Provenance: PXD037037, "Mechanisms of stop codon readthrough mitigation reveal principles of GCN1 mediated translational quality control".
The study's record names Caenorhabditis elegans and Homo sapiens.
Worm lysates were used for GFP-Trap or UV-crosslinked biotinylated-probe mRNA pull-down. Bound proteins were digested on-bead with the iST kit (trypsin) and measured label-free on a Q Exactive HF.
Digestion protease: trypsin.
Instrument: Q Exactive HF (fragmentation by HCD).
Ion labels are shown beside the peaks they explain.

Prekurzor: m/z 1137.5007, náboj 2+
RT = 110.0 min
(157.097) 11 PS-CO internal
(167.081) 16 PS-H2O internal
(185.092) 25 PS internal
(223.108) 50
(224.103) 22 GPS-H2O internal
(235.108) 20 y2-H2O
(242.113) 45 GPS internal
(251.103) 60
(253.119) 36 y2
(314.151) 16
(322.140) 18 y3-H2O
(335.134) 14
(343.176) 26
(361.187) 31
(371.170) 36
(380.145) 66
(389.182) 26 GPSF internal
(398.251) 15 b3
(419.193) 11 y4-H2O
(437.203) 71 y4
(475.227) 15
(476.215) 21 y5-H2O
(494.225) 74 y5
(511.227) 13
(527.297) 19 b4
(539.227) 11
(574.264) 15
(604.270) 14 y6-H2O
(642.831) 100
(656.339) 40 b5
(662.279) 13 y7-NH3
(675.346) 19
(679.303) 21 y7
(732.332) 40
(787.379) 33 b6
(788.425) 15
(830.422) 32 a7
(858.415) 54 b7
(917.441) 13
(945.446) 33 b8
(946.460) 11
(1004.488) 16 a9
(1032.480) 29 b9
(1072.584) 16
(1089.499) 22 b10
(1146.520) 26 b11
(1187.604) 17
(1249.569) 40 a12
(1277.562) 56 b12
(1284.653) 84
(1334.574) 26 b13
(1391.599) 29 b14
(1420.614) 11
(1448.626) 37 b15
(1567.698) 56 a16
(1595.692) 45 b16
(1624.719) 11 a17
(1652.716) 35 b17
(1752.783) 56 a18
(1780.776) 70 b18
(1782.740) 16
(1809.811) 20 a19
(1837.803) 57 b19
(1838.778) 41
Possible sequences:
1) RLQEEMASSGGMGGGFGQGPSFS (prob. 99%)
Modifications: none | Molecular formula: C94H144N28O34S2 | Matched intensity: 64% | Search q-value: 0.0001 | From protein: Mitochondrial import inner membrane translocase subunit tim-13 (tin-13, O45319) | Taxon: Caenorhabditis elegans | Observed mass: 2272.987 Da | Stretches of unproven order: R1-Q3, P20-S21, F22-S23